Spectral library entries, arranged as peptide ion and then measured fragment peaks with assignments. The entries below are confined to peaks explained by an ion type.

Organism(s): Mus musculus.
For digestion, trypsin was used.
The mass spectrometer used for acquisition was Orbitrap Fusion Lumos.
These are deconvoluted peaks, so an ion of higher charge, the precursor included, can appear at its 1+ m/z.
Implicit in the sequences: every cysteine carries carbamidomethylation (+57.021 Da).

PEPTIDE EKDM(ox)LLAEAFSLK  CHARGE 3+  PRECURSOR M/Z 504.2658
[120.08, 2] <F immonium>;
[129.10, 2] <y1-H2O>;
[147.11, 3] <y1>;
[201.12, 2] <int. SL>;
[260.20, 2] <y2>;
[347.23, 5] <y3>;
[494.30, 12] <y4>;
[565.34, 30] <y5>;
[615.28, 35] <b5-H2O>;
[633.29, 23] <b5>;
[694.37, 32] <y6>;
[728.36, 5] <b6-H2O>;
[746.37, 3] <b6>;
[765.41, 100] <y7>
Match probability: 99%

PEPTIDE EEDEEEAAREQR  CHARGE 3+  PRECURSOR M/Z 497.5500
[175.12, 3] <y1>;
[217.08, 3] <int. ED-CO>;
[231.10, 6] <a2>;
[241.08, 16] <b2-H2O>;
[245.08, 8] <int. ED>;
[259.09, 2] <b2>;
[303.18, 5] <y2>;
[356.11, 9] <b3-H2O>;
[421.22, 5] <y7-H2O++>;
[659.36, 5] <y5>;
[730.39, 18] <y6>;
[859.43, 32] <y7>;
[970.47, 6] <y8-H2O>;
[988.48, 59] <y8>;
[1099.51, 23] <y9-H2O>;
[1117.52, 39] <y9>;
[1214.54, 23] <y10-H2O>;
[1232.55, 100] <y10>;
[1343.58, 3] <y11-H2O>;
[1361.59, 9] <y11>
Match probability: 99%

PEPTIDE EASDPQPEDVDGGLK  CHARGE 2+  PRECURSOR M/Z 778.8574
[147.11, 1] <y1>;
[173.09, 3] <a2>;
[183.08, 4] <b2-H2O>;
[198.12, 2] <int. PQ-CO>;
[201.09, 3] <b2>;
[203.07, 2] <int. SD>;
[226.12, 20] <int. PQ>;
[270.11, 2] <b3-H2O>;
[341.14, 1] <int. DPQ>;
[374.24, 4] <y4>;
[385.13, 5] <b4-H2O>;
[403.15, 6] <b4>;
[482.19, 1] <b5-H2O>;
[489.27, 3] <y5>;
[520.26, 1] <y10-H2O++>;
[588.33, 3] <y6>;
[610.25, 2] <b6-H2O>;
[628.26, 5] <b6>;
[703.36, 4] <y7>;
[832.40, 2] <y8>;
[911.45, 1] <y9-H2O>;
[929.46, 100] <y9>;
[1040.49, 4] <y10-NH3>;
[1057.51, 3] <y10>;
[1137.54, 6] <y11-NH3>;
[1154.57, 69] <y11>;
[1269.59, 8] <y12>;
[1356.62, 3] <y13>;
[1556.70, 5] <prec>
Match probability: 99%